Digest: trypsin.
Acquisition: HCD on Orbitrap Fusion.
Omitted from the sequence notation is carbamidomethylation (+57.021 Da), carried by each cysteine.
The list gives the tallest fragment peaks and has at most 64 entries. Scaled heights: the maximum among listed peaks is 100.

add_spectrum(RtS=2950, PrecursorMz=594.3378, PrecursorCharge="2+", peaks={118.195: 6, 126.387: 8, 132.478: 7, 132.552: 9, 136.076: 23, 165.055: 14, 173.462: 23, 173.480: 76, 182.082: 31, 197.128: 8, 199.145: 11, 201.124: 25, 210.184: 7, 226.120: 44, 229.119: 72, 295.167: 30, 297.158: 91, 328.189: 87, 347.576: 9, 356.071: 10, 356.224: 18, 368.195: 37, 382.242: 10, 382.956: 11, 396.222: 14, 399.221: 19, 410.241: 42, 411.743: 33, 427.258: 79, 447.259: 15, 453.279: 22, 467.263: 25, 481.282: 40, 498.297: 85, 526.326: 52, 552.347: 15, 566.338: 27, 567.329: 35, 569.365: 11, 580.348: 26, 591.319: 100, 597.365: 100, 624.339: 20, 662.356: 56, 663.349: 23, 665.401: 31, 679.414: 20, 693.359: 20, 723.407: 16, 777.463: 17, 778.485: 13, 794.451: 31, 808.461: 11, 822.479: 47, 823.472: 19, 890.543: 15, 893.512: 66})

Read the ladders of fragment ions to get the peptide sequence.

The neutral mass calculated from the precursor m/z 594.3378 and charge 2+ is 1186.661 Da.

From a start of water plus a proton (19.018), the y ions read from the C-terminal end:
y1 182.082: +163.064 = Y
y2 295.167: +113.085 = L/I
y? 591.319: +296.152 = a stretch that the mass alone does not identify
y? 662.356: +71.037 = A
How far from the last y ion to MH+? 525.31 = a stretch that the mass alone does not identify

Series: b; read from: N-terminus; start: a proton (1.007):
b2 229.119: +228.112 = a gap that fits D + L/I, or E + V, or M + P (order open)
b3 328.189: +99.070 = V
b4 427.258: +99.069 = V
b5 526.326: +99.068 = V
b6 597.365: +71.039 = A
b8 822.479: +225.114 = a gap that fits P + Q (order open)
b9 893.512: +71.033 = A
Taking water and the last b ion from MH+ leaves 276.15 = a gap that fits L/I + Y (order open)

Together the steps give <gap 228.112>VVVA<gap 225.114>ALY, with each open stretch written as its mass. I and L are not distinguished.

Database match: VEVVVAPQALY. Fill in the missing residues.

VE accounts for the 228.112 gap (calc. 228.111).
PQ accounts for the 225.114 gap (calc. 225.111).
Total: 1186.660 Da calculated, 1186.661 Da from the precursor.

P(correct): 99%
Ions assigned:
ion	m/z
imm. Y	136.08
y1	182.08
internal-VV	199.15
a2	201.12
internal-PQ	226.12
b2	229.12
y2	295.17
internal-APQ	297.16
b3	328.19
internal-APQA	368.20
internal-PQAL	410.24
b4	427.26
b5	526.33
a6	569.37
y5	591.32
b6	597.37
y6	662.36
b8	822.48
b9	893.51